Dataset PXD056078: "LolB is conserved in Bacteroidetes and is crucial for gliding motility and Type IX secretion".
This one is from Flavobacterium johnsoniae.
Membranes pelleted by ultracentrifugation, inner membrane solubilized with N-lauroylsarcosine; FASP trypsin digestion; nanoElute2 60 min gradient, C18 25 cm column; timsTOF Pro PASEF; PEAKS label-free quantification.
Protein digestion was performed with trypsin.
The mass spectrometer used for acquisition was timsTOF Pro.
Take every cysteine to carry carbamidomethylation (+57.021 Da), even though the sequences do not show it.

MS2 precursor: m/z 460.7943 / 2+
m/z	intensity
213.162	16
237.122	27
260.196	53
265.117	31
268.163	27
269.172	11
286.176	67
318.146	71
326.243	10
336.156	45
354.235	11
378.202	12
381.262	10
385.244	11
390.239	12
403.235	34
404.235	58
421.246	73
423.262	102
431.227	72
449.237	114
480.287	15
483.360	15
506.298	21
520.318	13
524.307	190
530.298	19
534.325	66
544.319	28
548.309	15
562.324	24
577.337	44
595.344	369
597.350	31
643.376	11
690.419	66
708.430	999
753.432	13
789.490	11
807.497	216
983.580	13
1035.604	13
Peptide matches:
1. LVLATYIK	possible, 50%
2. LVLATYLK	possible, 50%
Mass alone cannot separate the I and L versions.
Matched peaks, taking the likeliest candidate: 260.196 = y2, 423.262 = y3, 524.307 = y4, 595.344 = y5, 708.430 = y6, 807.497 = y7, 213.162 = b2, 326.243 = b3, 506.298 = y4-H2O, 577.337 = y5-H2O, 690.419 = y6-H2O, 789.490 = y7-H2O, 643.376 = b6-H2O, 237.122 = int. TY-CO, 265.117 = int. TY, 268.163 = int. LAT-H2O, 286.176 = int. LAT, 318.146 = int. ATY-H2O, 336.156 = int. ATY, 378.202 = int. TYI, 385.244 = int. VLAT, 449.237 = int. LATY